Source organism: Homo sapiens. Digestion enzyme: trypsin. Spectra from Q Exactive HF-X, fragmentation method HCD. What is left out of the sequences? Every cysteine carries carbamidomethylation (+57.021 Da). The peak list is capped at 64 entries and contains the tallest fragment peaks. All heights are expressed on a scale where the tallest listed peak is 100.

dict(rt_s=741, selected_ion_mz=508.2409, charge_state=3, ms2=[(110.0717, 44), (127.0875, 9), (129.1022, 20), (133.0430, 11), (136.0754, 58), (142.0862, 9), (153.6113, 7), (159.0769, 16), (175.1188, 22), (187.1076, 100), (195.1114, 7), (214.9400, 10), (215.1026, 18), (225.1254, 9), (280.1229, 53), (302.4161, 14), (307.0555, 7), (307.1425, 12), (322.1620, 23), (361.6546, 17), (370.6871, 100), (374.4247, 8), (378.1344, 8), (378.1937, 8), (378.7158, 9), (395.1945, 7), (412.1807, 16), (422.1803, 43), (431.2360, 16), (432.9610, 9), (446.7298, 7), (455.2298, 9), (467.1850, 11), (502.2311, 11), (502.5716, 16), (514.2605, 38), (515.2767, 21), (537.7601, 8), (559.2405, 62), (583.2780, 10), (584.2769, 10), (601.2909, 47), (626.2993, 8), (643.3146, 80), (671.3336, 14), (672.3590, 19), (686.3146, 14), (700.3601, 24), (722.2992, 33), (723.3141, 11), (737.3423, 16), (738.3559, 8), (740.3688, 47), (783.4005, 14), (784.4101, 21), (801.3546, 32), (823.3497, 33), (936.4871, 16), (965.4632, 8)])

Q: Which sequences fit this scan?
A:
- RLEDSVTYHCSR (prob. 99%)

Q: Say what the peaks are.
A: 110.07 = imm. H; 127.09 = b_2-17^2; 133.04 = imm. C(cam); 136.08 = imm. Y; 175.12 = y_1; 187.11 = int SV; 280.12 = y_4^2; 361.65 = y_5^2; 412.18 = y_6^2; 422.18 = y_3; 502.23 = precursor-18^3; 514.26 = b_4; 559.24 = y_4; 583.28 = b_5-18; 601.29 = b_5; 700.36 = b_6; 722.30 = y_5; 783.40 = b_7-18; 823.35 = y_6